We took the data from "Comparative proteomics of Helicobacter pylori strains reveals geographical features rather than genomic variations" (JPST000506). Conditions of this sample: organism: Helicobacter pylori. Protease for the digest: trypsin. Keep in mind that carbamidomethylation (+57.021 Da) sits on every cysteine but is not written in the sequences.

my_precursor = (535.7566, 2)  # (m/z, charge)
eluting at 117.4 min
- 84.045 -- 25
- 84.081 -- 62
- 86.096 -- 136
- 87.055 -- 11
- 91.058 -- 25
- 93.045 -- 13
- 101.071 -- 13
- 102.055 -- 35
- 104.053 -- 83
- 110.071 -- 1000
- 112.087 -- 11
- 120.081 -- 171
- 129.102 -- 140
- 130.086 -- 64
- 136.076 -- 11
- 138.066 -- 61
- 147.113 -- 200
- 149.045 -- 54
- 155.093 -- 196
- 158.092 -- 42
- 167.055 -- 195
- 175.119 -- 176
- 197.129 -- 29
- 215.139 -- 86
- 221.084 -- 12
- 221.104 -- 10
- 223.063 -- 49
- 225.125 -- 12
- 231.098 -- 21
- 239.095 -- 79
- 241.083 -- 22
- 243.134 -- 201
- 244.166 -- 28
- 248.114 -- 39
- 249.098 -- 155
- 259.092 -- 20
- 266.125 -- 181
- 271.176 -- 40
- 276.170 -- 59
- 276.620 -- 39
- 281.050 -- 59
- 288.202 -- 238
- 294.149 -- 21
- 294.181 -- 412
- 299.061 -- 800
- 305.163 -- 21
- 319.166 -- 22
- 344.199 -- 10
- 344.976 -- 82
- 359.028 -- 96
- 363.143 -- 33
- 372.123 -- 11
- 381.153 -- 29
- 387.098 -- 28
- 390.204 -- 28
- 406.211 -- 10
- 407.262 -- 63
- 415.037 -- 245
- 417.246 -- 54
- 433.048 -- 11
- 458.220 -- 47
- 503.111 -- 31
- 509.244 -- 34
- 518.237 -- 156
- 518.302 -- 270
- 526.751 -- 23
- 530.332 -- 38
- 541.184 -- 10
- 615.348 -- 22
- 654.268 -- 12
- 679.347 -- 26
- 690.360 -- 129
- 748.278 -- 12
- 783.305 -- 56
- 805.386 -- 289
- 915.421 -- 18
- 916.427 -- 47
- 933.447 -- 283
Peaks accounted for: 84.045 is immonium E-H2O | 86.096 is immonium L/I | 101.071 is immonium Q | 102.055 is immonium E | 110.071 is immonium H | 112.087 is immonium R-NH3 | 158.092 is y1-NH3 | 175.119 is y1 | 215.139 is IE-CO internal | 225.125 is IE-H2O internal | 243.134 is IE internal | 248.114 is b2-H2O | 249.098 is b2-NH3 | 266.125 is b2 | 271.176 is y2-NH3 | 288.202 is y2 | 363.143 is b3-H2O | 381.153 is b3 | 417.246 is y3 | 458.220 is y7-H2O^2 | 526.751 is precursor-H2O^2 | 530.332 is y4 | 541.184 is b4 | 654.268 is b5 | 690.360 is y5 | 783.305 is b6 | 805.386 is y6 | 916.427 is y7-NH3 | 933.447 is y7
Possible peptides: {"HQDCIELR": "very strong"}
Modified residues: only the fixed ones
Chemical formula: C43H71N15O15S
Calculated monoisotopic mass: 1069.4975 Da
Observed mass: 1069.499 Da
Order not fixed by the main ion series: none